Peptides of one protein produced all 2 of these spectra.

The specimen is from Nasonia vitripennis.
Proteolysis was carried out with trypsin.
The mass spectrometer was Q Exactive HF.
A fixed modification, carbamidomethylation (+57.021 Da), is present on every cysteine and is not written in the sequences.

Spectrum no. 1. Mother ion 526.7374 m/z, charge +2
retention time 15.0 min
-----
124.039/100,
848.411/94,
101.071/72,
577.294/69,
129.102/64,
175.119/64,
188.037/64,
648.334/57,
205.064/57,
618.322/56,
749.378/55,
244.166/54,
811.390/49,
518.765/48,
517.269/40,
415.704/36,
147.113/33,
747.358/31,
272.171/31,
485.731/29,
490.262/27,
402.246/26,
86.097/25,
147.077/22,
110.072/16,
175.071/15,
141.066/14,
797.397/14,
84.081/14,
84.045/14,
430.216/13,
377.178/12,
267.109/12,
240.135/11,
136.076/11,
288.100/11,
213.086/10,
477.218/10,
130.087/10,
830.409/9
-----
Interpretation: GM(ox)TETDLNR
Certainty: 0.99
Peak assignments: 84.05 (immonium E-18), 86.10 (immonium L/I), 141.07 (b2-64), 175.12 (y1), 205.06 (b2), 288.10 (b3-18), 402.25 (y3), 415.70 (y7-18(2+)), 517.27 (y4), 618.32 (y5), 747.36 (y6), 848.41 (y7)
Looks chimeric with: SSQTASLSDR (2+, m/z 526.25): 175.07 (b2), 377.18 (y3), 490.26 (y4), 577.29 (y5), 648.33 (y6), 749.38 (y7)

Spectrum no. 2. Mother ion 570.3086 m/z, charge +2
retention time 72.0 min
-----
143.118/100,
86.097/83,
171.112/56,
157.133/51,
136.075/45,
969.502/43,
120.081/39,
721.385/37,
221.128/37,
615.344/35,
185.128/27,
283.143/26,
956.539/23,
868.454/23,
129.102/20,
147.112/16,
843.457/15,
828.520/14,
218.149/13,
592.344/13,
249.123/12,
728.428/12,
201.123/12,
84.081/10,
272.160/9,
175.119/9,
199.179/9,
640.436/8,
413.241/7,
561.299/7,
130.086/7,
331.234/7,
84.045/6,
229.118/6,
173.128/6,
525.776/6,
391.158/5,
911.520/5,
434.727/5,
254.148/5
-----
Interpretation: AVTFENFLAK
Certainty: 0.99
Peak assignments: 84.05 (immonium E-18), 84.08 (immonium K-17), 86.10 (immonium L/I), 120.08 (immonium F), 129.10 (y1-18), 130.09 (y1-17), 143.12 (a2), 147.11 (y1), 171.11 (b2), 201.12 (y2-17), 218.15 (y2), 221.13 (TF-28 internal), 249.12 (TF internal), 254.15 (b3-18), 272.16 (b3), 331.23 (y3), 391.16 (FEN internal), 434.73 (y7(2+)), 561.30 (precursor-18(2+)), 592.34 (y5), 721.39 (y6), 868.45 (y7), 969.50 (y8)
Looks chimeric with: AILDLPSLGNK (2+, m/z 570.83): 185.13 (b2), 413.24 (b4), 615.34 (y6), 728.43 (y7), 843.46 (y8), 956.54 (y9)

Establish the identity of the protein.
2-oxoglutarate dehydrogenase, mitochondrial (A0A7M7QGC6).

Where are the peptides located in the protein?
GMTETDLNR (179-187), AVTFENFLAK (264-273).

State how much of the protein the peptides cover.
They cover 2% of the protein, 19 of its 1012 residues.